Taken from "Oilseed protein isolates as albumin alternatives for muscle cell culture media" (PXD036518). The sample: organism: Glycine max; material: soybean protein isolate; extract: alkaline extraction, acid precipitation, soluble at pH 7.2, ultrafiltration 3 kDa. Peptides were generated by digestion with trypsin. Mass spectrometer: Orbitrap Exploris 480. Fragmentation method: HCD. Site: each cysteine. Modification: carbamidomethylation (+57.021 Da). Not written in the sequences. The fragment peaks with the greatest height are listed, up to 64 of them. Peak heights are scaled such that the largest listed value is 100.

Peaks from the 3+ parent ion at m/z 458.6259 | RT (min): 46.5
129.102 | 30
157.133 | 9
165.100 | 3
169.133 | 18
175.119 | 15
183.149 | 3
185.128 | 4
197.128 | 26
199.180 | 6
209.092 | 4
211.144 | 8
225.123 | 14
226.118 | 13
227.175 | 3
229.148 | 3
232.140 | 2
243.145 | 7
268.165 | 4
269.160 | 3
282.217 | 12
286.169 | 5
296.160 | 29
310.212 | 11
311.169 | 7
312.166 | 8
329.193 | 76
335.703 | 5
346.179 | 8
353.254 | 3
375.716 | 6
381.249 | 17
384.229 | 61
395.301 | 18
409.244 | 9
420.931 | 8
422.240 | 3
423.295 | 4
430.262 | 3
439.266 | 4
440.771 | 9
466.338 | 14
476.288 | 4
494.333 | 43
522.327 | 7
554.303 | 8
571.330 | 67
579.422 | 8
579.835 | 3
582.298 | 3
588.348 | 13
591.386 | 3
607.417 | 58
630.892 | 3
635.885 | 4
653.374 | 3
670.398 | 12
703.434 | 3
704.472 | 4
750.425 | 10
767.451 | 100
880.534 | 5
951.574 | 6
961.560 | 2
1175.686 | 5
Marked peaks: y1 +R = 175.119 | y2 +G = 232.140 | y3 +P = 329.193 | y3 2+ = 165.100 | y4 2+ +K = 229.148 | y5 +N = 571.330 | y5 2+ = 286.169 | y6 +V = 670.398 | y6 2+ = 335.703 | y7 +P = 767.451 | y7 2+ = 384.229 | y8 +I = 880.534 | y8 2+ = 440.771 | y9 +A = 951.574 | y9 2+ = 476.288 | y12 2+ +IT[Dehydrated]L = 630.892 | y12 3+ = 420.931 | b2 +LI = 227.175 | b3 +T[Dehydrated] = 310.212 | b4 +L = 423.295 | b5 +A = 494.333 | b6 +I = 607.417 | b7 +P = 704.472 | y3-NH3 = 312.166 | y5-NH3 = 554.303 | y6-NH3 = 653.374 | y7-NH3 = 750.425 | y7-NH3 2+ = 375.716 | a2 = 199.180 | a3 = 282.217 | a4 = 395.301 | a5 = 466.338 | a6 = 579.422 | internal LA-CO = 157.133 | internal IT[Dehydrated]-CO = 169.133 | internal IP-CO = 183.149 | internal LA = 185.128 | internal IT[Dehydrated] = 197.128 | internal IP = 211.144 | internal NK = 243.145 | internal T[Dehydrated]LA = 268.165 | internal PVN = 311.169 | internal IT[Dehydrated]LA = 381.249 | internal PVNK = 439.266
Shortlist: {"LIT[Dehydrated]LAIPVNKPGR": "85%"}
Calculated mass: 1372.8555 Da | Matched intensity: 81% | Order not shown by the fragments: none